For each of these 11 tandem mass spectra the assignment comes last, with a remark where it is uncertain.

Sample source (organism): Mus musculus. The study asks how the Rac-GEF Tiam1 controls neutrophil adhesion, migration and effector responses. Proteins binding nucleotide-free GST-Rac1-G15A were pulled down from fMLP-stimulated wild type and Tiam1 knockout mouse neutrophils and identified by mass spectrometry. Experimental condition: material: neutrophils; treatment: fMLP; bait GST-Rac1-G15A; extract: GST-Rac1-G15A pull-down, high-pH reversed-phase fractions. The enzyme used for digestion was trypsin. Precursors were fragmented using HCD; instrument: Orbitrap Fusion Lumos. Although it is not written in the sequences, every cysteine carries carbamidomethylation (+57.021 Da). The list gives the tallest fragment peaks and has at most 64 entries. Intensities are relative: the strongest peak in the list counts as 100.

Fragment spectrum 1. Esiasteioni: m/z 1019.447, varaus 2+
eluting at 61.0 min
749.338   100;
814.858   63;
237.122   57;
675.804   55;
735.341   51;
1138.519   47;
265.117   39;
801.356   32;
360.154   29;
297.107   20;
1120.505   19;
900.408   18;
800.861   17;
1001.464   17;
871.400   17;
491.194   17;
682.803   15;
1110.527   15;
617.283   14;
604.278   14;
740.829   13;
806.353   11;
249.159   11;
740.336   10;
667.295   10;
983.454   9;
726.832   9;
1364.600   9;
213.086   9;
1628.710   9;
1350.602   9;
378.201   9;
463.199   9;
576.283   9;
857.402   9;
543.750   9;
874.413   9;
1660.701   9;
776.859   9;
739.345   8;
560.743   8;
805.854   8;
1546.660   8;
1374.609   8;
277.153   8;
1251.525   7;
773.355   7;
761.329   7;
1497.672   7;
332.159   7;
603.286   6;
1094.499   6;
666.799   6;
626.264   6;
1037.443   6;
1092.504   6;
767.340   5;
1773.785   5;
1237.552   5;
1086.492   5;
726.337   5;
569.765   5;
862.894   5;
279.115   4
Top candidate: TYLNGDHVTHPDFMLYD (confidence 99%)
Modified residues: none | Molecular formula: C92H128N22O29S | Calculated mass: 2036.8938 Da | Residues whose order the peaks leave open: T1-Y2, G5-D6, V8-T9, P11-D12, Y16-D17
Peaks accounted for: 213.086 int(PD), 237.122 a2, 249.159 int(YL-CO), 265.117 b2, 277.153 int(YL), 279.115 int(FM), 297.107 y2, 360.154 int(PDF), 378.201 b3, 491.194 int(PDFM), 560.743 y9-H2O++, 569.765 b10++, 604.278 int(PDFML), 666.799 b12-H2O++, 667.295 b12-NH3++, 675.804 b12++, 740.336 b13-H2O++, 740.829 b13-NH3++, 749.338 b13++, 767.340 int(PDFMLY), 773.355 a7, 801.356 b7, 805.854 b14-H2O++, 806.353 b14-NH3++, 814.858 b14++, 862.894 b15-NH3++, 871.400 b15++, 983.454 b9-H2O, 1001.464 b9, 1037.443 y8, 1110.527 a10, 1120.505 b10-H2O, 1138.519 b10, 1237.552 y10, 1350.602 b12, 1374.609 y11, 1497.672 b13, 1546.660 y13, 1628.710 b14, 1660.701 y14, 1773.785 y15

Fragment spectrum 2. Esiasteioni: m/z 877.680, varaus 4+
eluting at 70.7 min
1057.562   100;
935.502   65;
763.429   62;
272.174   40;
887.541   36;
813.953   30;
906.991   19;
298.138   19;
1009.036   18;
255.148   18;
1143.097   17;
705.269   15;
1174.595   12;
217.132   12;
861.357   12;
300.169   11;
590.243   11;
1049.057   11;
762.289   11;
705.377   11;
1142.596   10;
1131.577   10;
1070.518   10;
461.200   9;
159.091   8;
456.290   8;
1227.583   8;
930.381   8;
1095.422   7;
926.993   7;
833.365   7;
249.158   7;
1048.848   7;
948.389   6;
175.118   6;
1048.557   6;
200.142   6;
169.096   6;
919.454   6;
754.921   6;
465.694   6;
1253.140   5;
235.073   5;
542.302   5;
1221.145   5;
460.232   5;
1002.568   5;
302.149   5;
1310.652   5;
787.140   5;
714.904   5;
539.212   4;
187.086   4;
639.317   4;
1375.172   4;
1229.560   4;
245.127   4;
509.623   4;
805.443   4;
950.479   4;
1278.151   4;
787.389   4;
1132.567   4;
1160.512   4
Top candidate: WLPAEYEDGVSM[Oxidation]PFGWTPGVNRN[Deamidated]GFKVPLAR (confidence 85%)
Modified residues: oxidation on M12 and deamidation on N23 | Molecular formula: C162H235N41O45S | Calculated mass: 3506.7081 Da | Residues whose order the peaks leave open: W1-L2, P3-V10, S11-M12, G19-R22, G24-V27, P28-A30
Peaks accounted for: 159.091 immonium W, 169.096 int(PA), 175.118 y1, 217.132 int(PF-CO), 235.073 int(SM[Oxidation]), 245.127 int(PF), 272.174 a2, 298.138 int(PAE), 300.169 b2, 302.149 int(PFG), 456.290 y4, 461.200 int(PAEY), 590.243 int(PAEYE), 639.317 int(PGVNRN[Deamidated]), 705.269 int(PAEYED), 705.377 y19+++, 714.904 y13++, 754.921 y14-NH3++, 763.429 y14++, 805.443 y15-NH3++, 813.953 y15++, 887.541 y8, 906.991 y16++, 926.993 y17-NH3++, 935.502 y17++, 1002.568 y9, 1009.036 y18++, 1048.557 y19-H2O++, 1049.057 y19-NH3++, 1057.562 y19++, 1142.596 y21-CH4SO++, 1143.097 y21-CH4SO++ isotope, 1160.512 b10, 1174.595 y21++

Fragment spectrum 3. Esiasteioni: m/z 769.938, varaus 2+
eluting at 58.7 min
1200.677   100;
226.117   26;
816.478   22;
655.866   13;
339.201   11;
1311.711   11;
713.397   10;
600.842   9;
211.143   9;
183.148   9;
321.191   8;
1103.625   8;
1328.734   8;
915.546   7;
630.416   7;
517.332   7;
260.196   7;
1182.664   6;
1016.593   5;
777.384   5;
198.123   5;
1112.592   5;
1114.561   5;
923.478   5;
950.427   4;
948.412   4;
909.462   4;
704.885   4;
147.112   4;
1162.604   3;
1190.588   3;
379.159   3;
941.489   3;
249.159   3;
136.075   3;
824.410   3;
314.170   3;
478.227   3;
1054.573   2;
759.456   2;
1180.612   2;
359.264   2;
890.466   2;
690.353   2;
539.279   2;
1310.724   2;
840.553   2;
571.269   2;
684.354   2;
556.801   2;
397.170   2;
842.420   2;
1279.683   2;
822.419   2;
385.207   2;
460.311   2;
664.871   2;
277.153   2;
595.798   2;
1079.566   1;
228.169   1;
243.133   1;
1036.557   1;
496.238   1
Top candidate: LPQPSTVGELGTVLK (confidence 99%)
Modified residues: none | Molecular formula: C69H119N17O22 | Calculated mass: 1537.8716 Da | Residues whose order the peaks leave open: none
Peaks accounted for: 147.112 y1, 183.148 a2, 198.123 int(PQ-CO), 211.143 b2, 226.117 int(PQ), 243.133 int(EL), 260.196 y2, 321.191 b3-H2O, 339.201 b3, 359.264 y3, 385.207 int(PSTV), 460.311 y4, 517.332 y5, 571.269 int(PSTVGE), 600.842 y12++, 630.416 y6, 655.866 y13-H2O++, 664.871 y13++, 704.885 y14-NH3++, 713.397 y14++, 759.456 y7, 816.478 y8, 909.462 b9, 915.546 y9, 1016.593 y10, 1079.566 b11, 1103.625 y11, 1162.604 b12-H2O, 1180.612 b12, 1182.664 y12-H2O, 1200.677 y12, 1279.683 b13, 1310.724 y13-H2O, 1311.711 y13-NH3, 1328.734 y13

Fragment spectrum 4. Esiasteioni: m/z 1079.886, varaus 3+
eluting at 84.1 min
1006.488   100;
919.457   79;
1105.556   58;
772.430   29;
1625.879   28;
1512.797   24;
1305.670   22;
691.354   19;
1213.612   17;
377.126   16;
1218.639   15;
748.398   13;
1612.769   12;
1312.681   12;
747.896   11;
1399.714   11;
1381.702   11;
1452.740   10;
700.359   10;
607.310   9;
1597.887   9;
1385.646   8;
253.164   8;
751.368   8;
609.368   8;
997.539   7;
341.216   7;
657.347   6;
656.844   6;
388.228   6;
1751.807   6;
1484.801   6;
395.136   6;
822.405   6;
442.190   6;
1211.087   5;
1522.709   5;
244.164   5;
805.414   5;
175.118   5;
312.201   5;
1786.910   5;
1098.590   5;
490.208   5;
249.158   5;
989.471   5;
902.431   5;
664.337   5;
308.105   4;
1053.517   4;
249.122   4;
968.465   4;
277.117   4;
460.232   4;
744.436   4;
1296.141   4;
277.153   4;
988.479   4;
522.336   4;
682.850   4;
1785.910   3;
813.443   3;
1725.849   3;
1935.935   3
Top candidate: LRPLSYPQT[Dehydrated]DVFLICFSLVSPASFENVR (confidence 30%) / LRPLSYPQTD[Dehydrated]VFLICFSLVSPASFENVR (confidence 30%) / LRPLS[Dehydrated]YPQTDVFLICFSLVSPASFENVR (confidence 25%)
Peaks accounted for under the best match: 175.118 y1, 249.122 int(FE-CO), 253.164 b2-NH3, 277.117 int(FE), 308.105 int(CF), 377.126 int(CFS-H2O), 388.228 y3, 395.136 int(CFS), 460.232 y8++, 664.337 y5, 747.896 b13-H2O++, 748.398 b13-NH3++, 751.368 y6, 813.443 b14++, 822.405 y7, 902.431 y8-NH3, 919.457 y8, 988.479 y9-H2O, 1006.488 y9, 1105.556 y10, 1218.639 y11, 1305.670 y12, 1452.740 y13, 1512.797 b13, 1612.769 y14, 1725.849 y15, 1785.910 b15, 1786.910 b15 isotope

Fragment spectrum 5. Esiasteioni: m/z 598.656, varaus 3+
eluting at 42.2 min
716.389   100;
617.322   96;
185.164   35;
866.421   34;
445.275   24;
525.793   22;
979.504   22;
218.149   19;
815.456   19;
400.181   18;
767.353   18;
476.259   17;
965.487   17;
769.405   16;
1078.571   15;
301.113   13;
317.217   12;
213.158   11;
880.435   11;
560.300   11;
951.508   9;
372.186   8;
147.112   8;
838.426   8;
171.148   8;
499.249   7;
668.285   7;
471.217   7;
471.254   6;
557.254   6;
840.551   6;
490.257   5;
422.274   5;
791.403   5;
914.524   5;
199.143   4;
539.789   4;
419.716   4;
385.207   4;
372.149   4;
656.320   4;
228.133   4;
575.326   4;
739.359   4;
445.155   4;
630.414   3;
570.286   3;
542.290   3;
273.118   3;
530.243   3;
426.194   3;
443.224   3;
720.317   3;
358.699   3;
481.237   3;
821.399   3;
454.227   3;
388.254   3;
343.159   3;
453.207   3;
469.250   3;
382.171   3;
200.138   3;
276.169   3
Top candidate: not identified

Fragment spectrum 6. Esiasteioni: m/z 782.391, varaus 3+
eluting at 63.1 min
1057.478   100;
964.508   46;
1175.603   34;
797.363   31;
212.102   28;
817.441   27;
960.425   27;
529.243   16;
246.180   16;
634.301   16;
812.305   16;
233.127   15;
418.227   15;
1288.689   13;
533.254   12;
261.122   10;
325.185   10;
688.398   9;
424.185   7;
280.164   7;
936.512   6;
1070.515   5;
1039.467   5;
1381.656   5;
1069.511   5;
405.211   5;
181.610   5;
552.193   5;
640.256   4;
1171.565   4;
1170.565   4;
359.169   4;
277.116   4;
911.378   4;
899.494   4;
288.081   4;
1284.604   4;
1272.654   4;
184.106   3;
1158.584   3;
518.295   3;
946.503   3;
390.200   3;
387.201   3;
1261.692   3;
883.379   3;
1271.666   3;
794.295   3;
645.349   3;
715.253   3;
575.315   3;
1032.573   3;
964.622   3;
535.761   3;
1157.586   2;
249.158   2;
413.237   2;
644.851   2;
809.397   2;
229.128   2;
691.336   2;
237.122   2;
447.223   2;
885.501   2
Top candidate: KFELGLEFPNLPYYTDGDVK (confidence 75%)
Peaks accounted for: 184.106 int(PN-CO), 212.102 int(PN), 233.127 int(PY-CO), 246.180 y2, 261.122 int(PY), 277.116 int(FE), 288.081 int(DGD), 325.185 int(PNL), 359.169 int(FPN), 387.201 b3-H2O, 390.200 int(FEL), 405.211 b3, 413.237 int(ELGL), 418.227 y4, 424.185 int(PYY), 447.223 int(FELG), 518.295 b4, 529.243 y9++, 533.254 y5, 575.315 b5, 634.301 y6, 640.256 int(PYYTD), 644.851 b11++, 645.349 b11++ isotope, 688.398 b6, 691.336 y12++, 797.363 y7, 817.441 b7, 936.512 a8, 946.503 b8-H2O, 960.425 y8, 964.508 b8, 1039.467 y9-H2O, 1057.478 y9, 1157.586 b10-H2O, 1158.584 b10-NH3, 1170.565 y10, 1171.565 y10 isotope, 1175.603 b10, 1271.666 b11-NH3, 1284.604 y11, 1288.689 b11, 1381.656 y12

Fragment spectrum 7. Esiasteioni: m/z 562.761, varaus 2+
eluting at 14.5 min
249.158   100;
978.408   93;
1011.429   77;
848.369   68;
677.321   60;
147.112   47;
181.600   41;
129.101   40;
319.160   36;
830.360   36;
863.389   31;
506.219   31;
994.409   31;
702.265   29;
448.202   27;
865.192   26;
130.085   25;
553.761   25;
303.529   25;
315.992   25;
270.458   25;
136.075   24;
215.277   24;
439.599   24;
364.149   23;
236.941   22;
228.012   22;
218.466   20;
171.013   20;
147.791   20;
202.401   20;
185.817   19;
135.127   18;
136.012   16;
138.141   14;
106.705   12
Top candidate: LYERDEGDK (confidence 99%)
Modified residues: none | Molecular formula: C47H73N13O19 | Calculated mass: 1123.5146 Da | Residues whose order the peaks leave open: E3-D5
Peaks accounted for: 129.101 y1-H2O, 130.085 y1-NH3, 136.075 immonium Y, 147.112 y1, 249.158 a2, 319.160 y3, 448.202 y4, 506.219 y8++, 553.761 p-H2O++, 677.321 b5, 830.360 y7-H2O, 848.369 y7, 863.389 b7, 978.408 b8, 994.409 y8-NH3, 1011.429 y8

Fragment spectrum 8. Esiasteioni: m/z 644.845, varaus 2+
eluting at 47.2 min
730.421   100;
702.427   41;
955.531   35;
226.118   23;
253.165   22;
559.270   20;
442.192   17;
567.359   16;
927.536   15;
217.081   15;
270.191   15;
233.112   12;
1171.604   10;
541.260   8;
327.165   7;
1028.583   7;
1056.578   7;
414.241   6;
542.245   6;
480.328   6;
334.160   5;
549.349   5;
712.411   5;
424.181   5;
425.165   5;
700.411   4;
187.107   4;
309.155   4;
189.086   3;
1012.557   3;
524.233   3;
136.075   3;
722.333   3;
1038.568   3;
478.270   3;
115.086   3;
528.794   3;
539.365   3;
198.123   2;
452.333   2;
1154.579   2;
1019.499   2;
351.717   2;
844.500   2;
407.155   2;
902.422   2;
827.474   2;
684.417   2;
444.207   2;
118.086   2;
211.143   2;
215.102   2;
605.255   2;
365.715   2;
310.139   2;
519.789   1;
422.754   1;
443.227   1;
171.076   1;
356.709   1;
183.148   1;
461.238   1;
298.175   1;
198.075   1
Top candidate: LRPLSYPQTDV (confidence 99%)
Modified residues: none | Molecular formula: C58H93N15O18 | Calculated mass: 1287.6823 Da | Residues whose order the peaks leave open: L1-R2, P3-L4
Peaks accounted for: 118.086 y1, 136.075 immonium Y, 183.148 int(PL-CO), 189.086 int(TD-CO), 198.123 int(PQ-CO), 211.143 int(PL), 215.102 y2-H2O, 217.081 int(TD), 226.118 int(PQ), 233.112 y2, 253.165 b2-NH3, 270.191 b2, 298.175 int(PLS), 309.155 int(PQT-H2O), 327.165 int(PQT), 334.160 y3, 356.709 b6-H2O++, 365.715 b6++, 414.241 b7++, 442.192 int(PQTD), 444.207 y4-H2O, 452.333 a4, 461.238 int(PLSY), 478.270 b8++, 480.328 b4, 519.789 b9-H2O++, 528.794 b9++, 539.365 a5, 541.260 y5-H2O, 542.245 y5-NH3, 549.349 b5-H2O, 559.270 y5, 567.359 b5, 702.427 a6, 712.411 b6-H2O, 722.333 y6, 730.421 b6, 827.474 b7, 927.536 a8, 955.531 b8, 1019.499 y9, 1028.583 a9, 1038.568 b9-H2O, 1056.578 b9, 1154.579 b10-NH3, 1171.604 b10

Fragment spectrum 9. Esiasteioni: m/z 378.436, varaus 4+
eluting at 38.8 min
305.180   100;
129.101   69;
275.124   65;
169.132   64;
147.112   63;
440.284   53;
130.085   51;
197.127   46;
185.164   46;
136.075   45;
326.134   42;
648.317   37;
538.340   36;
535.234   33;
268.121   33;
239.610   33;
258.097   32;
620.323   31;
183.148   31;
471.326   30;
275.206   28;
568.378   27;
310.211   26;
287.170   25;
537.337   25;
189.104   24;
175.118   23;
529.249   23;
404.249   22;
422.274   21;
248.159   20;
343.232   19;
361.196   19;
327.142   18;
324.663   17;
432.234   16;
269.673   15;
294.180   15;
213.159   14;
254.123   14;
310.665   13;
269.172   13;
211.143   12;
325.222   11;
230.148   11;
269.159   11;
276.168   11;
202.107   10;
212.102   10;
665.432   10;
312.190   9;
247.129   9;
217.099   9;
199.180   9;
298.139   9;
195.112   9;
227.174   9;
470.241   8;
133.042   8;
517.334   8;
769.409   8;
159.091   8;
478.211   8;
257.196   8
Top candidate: SRD[Dehydrated]HGLPGYNAWR (confidence 45%) / S[Dehydrated]RDHGLPGYNAWR (confidence 40%)
Peaks accounted for under the best match: 136.075 immonium Y, 159.091 immonium W, 175.118 y1, 239.610 b4++, 268.121 b5++, 324.663 b6++, 361.196 y2, 432.234 y3, 478.211 b4, 529.249 y4-NH3, 535.234 b5, 620.323 a6, 648.317 b6

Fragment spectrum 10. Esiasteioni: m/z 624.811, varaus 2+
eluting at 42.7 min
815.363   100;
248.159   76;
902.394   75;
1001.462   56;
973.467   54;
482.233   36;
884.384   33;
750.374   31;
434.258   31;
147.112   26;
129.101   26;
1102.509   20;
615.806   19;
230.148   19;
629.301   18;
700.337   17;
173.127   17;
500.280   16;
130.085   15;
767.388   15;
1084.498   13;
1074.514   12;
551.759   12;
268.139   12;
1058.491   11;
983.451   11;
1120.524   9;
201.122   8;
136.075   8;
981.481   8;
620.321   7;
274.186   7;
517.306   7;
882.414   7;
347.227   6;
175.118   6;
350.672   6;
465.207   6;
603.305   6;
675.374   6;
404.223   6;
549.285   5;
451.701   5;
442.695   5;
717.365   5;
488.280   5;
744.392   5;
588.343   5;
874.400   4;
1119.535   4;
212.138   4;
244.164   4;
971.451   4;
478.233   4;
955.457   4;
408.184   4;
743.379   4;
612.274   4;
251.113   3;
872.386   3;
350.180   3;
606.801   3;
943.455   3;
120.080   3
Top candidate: [Glu->pyro-Glu]-ERVDFADSVTK (confidence 70%)
Peaks accounted for: 120.080 immonium F, 129.101 y1-H2O, 130.085 y1-NH3, 147.112 y1, 173.127 int(VT-CO), 201.122 int(VT), 230.148 y2-H2O, 248.159 y2, 251.113 b2-NH3, 268.139 b2, 347.227 y3, 350.180 b3-NH3, 350.672 b6++, 408.184 b7++, 434.258 y4, 442.695 b8-H2O++, 451.701 b8++, 465.207 b4-NH3, 482.233 b4, 549.285 y5, 551.759 b10++, 612.274 b5-NH3, 615.806 p-H2O++, 620.321 y6, 629.301 b5, 700.337 b6, 767.388 y7, 815.363 b7, 874.400 a8, 882.414 y8, 884.384 b8-H2O, 902.394 b8, 973.467 a9, 981.481 y9, 983.451 b9-H2O, 1001.462 b9, 1074.514 a10, 1084.498 b10-H2O, 1102.509 b10

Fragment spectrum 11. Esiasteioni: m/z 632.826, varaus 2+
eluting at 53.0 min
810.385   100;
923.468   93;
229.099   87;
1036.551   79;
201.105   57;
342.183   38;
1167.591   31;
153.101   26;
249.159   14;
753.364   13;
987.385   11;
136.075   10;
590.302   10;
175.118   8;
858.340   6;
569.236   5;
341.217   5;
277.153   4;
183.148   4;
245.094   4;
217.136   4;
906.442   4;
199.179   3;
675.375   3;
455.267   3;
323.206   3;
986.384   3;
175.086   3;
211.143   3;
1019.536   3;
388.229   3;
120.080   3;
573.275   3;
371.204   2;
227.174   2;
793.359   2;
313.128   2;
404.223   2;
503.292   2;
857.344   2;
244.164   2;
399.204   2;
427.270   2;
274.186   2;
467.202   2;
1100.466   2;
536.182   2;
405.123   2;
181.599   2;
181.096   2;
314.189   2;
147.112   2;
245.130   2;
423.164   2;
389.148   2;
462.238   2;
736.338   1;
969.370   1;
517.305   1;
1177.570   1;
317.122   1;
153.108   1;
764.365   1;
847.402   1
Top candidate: PMILGYW[Oxidation]NVR (confidence 75%)
Peaks accounted for: 136.075 immonium Y, 175.118 y1, 199.179 int(IL-CO), 201.105 a2, 217.136 int(MI-CO), 227.174 int(IL), 229.099 b2, 245.130 int(MI), 274.186 y2, 314.189 a3, 317.122 int(W[Oxidation]N), 342.183 b3, 371.204 y3-NH3, 388.229 y3, 423.164 int(GYW[Oxidation]), 427.270 a4, 455.267 b4, 462.238 y7++, 573.275 y4-NH3, 590.302 y4, 736.338 y5-NH3, 753.364 y5, 793.359 y6-NH3, 810.385 y6, 906.442 y7-NH3, 923.468 y7, 1036.551 y8, 1167.591 y9